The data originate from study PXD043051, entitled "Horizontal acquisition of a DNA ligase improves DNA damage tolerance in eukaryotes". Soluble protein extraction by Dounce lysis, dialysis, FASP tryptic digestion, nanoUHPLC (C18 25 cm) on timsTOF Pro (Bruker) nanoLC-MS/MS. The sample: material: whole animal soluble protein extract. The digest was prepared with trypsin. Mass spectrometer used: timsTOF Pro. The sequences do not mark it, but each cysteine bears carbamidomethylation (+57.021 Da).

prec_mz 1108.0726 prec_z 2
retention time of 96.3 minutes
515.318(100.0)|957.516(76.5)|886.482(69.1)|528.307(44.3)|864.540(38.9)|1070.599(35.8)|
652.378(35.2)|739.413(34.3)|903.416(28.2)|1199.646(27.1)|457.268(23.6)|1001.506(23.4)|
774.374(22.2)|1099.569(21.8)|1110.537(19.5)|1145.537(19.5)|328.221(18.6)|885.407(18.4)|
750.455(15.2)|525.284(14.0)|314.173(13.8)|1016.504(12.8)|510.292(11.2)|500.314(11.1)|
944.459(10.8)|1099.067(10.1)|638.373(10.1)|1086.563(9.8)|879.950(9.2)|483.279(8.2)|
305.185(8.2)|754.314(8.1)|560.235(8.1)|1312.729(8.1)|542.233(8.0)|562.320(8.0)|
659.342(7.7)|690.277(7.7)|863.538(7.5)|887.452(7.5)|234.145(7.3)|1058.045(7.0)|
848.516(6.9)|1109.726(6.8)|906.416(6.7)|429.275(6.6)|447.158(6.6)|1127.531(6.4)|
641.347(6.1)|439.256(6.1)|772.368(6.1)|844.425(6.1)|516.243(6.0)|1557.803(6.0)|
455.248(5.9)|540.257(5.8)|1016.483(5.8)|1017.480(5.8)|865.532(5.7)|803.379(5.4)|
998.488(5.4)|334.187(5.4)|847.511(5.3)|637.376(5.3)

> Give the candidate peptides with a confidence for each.
TLLEAMDELEIAFSHPLASK - 99%

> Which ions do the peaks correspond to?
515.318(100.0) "y5"|957.516(76.5) "y9"|886.482(69.1) "y8"|528.307(44.3) "b5"|864.540(38.9) "unknown"|1070.599(35.8) "y10"|
652.378(35.2) "y6"|739.413(34.3) "y7"|903.416(28.2) "b8"|1199.646(27.1) "y11"|457.268(23.6) "b4"|1001.506(23.4) "unknown"|
774.374(22.2) "b7"|1099.569(21.8) "prec-NH3²⁺"|1110.537(19.5) "unknown"|1145.537(19.5) "b10"|328.221(18.6) "b3"|885.407(18.4) "b8-H2O"|
750.455(15.2) "unknown"|525.284(14.0) "unknown"|314.173(13.8) "internal LEA"|1016.504(12.8) "b9"|510.292(11.2) "b5-H2O"|500.314(11.1) "unknown"|
944.459(10.8) "y17²⁺"|1099.067(10.1) "prec-H2O²⁺"|638.373(10.1) "unknown"|1086.563(9.8) "unknown"|879.950(9.2) "y16²⁺"|483.279(8.2) "unknown"|
305.185(8.2) "y3"|754.314(8.1) "unknown"|560.235(8.1) "unknown"|1312.729(8.1) "y12"|542.233(8.0) "unknown"|562.320(8.0) "unknown"|
659.342(7.7) "b6"|690.277(7.7) "unknown"|863.538(7.5) "unknown"|887.452(7.5) "unknown"|234.145(7.3) "y2"|1058.045(7.0) "unknown"|
848.516(6.9) "unknown"|1109.726(6.8) "unknown"|906.416(6.7) "unknown"|429.275(6.6) "a4"|447.158(6.6) "internal EAMD"|1127.531(6.4) "b10-H2O"|
641.347(6.1) "unknown"|439.256(6.1) "b4-H2O"|772.368(6.1) "unknown"|844.425(6.1) "y15²⁺"|516.243(6.0) "unknown"|1557.803(6.0) "unknown"|
455.248(5.9) "unknown"|540.257(5.8) "unknown"|1016.483(5.8) "unknown"|1017.480(5.8) "unknown"|865.532(5.7) "unknown"|803.379(5.4) "unknown"|
998.488(5.4) "b9-H2O"|334.187(5.4) "unknown"|847.511(5.3) "unknown"|637.376(5.3) "unknown"